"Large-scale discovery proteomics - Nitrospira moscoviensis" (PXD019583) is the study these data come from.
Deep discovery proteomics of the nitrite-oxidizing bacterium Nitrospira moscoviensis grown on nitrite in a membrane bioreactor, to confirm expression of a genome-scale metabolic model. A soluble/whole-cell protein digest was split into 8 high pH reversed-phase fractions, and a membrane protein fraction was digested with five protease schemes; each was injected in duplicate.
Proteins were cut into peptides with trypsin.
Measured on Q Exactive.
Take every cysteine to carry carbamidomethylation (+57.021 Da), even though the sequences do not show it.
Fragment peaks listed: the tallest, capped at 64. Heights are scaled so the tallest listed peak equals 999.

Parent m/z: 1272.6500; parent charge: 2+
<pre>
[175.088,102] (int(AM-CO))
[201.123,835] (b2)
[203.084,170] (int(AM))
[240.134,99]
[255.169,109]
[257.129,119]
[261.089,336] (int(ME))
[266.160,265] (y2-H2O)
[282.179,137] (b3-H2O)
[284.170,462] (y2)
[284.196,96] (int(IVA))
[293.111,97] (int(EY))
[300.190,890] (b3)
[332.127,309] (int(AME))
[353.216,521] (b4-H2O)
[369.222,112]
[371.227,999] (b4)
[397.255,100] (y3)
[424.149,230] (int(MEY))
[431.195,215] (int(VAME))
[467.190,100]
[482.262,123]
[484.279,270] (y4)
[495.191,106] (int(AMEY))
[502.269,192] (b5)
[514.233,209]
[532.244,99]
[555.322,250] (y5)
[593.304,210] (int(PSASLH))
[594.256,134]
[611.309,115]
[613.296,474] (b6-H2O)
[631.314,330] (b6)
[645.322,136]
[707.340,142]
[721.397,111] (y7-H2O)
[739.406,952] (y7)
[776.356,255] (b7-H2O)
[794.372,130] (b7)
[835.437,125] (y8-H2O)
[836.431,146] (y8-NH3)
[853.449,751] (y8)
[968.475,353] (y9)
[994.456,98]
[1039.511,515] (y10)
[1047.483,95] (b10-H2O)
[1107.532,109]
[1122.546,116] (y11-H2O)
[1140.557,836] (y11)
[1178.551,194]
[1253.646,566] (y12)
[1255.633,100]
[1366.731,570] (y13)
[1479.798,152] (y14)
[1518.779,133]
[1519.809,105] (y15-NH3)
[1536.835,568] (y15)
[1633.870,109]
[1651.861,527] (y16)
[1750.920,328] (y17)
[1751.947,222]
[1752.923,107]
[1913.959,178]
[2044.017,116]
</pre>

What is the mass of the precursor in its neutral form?
Neutral mass: 2543.285 Da; formula: (m/z − 1.00728) × 2.

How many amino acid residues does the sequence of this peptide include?
It contains 24 residues.

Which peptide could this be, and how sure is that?
#1 SIVAMEYVDGLLLTADNPSASLHK [99%]

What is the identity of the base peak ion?
At m/z 371.227: b4, corresponding to the first 4 residues (SIVA), charge 1+.